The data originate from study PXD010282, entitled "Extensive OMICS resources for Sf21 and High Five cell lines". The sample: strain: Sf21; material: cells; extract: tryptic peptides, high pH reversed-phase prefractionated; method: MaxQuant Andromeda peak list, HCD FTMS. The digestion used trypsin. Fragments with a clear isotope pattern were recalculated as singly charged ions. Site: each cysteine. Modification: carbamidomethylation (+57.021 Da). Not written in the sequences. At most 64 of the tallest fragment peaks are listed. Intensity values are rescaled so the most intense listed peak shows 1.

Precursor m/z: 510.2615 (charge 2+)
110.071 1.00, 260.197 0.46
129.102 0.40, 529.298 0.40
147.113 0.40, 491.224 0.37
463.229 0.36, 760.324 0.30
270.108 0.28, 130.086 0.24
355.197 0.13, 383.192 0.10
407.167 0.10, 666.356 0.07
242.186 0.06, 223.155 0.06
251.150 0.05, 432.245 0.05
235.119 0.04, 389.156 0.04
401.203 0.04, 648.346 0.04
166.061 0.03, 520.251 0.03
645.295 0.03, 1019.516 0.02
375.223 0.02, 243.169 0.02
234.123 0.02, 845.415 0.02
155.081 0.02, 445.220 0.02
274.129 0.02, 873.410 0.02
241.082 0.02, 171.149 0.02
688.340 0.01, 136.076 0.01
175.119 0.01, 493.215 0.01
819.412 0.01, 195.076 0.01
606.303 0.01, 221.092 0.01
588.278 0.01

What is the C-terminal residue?
Lysine [K].

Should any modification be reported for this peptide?
Yes, the peptide bears cyclisation to pyroglutamate on the N-terminus.

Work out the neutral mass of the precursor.
1018.508 Da, i.e. (m/z − 1.00728) × 2.

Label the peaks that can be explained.
147.113 = y1; 260.197 = y2; 375.223 = y3; 432.245 = y4; 529.298 = y5; 666.356 = y6; 241.082 = b2; 491.224 = b4; 588.278 = b5; 645.295 = b6; 760.324 = b7; 873.410 = b8; 129.102 = y1-H2O; 130.086 = y1-NH3; 242.186 = y2-H2O; 243.169 = y2-NH3; 648.346 = y6-H2O; 463.229 = a4; 845.415 = a8; 1019.516 = p; 155.081 = internal PG; 223.155 = internal IH-CO; 235.119 = internal HP; 251.150 = internal IH; 270.108 = internal PGD; 383.192 = internal PGDL; 407.167 = internal HPGD; 110.071 = imm H

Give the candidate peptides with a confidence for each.
#1 [Gln->pyro-Glu]-QEIHPGDLK | confident, 99%